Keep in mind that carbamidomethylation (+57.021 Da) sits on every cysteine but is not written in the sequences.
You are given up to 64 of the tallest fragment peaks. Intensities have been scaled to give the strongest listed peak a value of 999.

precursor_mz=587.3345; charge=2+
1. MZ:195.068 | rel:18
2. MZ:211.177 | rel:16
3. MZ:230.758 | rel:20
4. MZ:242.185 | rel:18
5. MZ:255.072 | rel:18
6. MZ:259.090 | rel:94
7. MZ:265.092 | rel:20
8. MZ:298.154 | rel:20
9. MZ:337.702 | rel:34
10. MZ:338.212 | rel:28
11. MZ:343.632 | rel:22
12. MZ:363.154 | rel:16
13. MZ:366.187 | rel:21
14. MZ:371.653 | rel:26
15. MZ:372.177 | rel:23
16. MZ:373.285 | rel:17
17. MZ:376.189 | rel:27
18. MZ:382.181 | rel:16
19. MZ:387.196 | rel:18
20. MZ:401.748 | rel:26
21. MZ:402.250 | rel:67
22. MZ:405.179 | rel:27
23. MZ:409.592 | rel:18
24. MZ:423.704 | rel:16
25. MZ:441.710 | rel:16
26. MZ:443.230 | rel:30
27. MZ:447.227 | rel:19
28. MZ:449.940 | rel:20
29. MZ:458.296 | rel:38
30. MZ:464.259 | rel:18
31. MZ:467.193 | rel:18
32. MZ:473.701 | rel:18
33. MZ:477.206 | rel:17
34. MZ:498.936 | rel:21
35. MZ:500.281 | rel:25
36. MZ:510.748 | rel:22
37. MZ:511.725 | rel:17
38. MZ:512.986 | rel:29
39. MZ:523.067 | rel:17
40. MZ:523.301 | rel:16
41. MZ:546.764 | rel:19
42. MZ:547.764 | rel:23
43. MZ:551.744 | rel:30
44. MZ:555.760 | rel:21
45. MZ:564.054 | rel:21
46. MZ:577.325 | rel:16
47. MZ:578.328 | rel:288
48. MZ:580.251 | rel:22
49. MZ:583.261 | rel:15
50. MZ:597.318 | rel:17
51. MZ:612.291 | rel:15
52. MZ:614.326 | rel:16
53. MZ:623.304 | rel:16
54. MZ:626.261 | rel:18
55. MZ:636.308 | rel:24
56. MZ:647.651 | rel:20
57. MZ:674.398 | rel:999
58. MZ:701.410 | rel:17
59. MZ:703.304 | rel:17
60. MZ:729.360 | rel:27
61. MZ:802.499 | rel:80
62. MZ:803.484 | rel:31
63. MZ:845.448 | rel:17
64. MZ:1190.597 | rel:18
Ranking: {"EELKPIAFAR": "near certain"}
Modified residues: none | Chemical formula: C54H88N14O15 | Intensity explained: 61% | Protein: Lipoamide acyltransferase component of branched-chain alpha-keto acid dehydrogenase complex, mitochondrial (DBT, P11182) | Order not shown by the fragments: A7-R10
Peaks accounted for: 242.185: internal LK, 259.090: b2, 337.702: y6++, 372.177: b3, 401.748: y7++, 447.227: y4-NH3, 458.296: y8++, 464.259: y4, 500.281: b4, 578.328: precursor-H2O++, 597.318: b5, 674.398: y6, 802.499: y7

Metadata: Sample organism: Homo sapiens. Experimental condition: strain: FreeStyle 293-F; material: cells; treatment: biotinylated GCGR antagonist; dose: 1 µM; time: 10 min. Digestion enzyme: trypsin.